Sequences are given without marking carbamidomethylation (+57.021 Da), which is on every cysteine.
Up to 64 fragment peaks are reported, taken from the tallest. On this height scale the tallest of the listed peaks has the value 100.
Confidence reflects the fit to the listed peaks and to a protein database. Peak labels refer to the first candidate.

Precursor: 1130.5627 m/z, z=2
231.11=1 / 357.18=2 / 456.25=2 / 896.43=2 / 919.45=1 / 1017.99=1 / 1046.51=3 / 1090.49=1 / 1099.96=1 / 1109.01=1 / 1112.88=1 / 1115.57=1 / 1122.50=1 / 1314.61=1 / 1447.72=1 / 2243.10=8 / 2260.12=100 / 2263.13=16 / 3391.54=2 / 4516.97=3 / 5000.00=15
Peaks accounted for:
mz,ion
919.45,y8
1447.72,y12
357.18,b3
456.25,b4
896.43,b8-H2O
2260.12,prec
Rank 1: NLEVDLETIWQTTNADNKR
Certainty: uncertain
Precursor neutral mass: 2259.111 Da

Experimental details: Derived from Adineta vaga. Sample details: material: whole animal soluble protein extract. The proteins underwent trypsin digestion. Run on timsTOF Pro.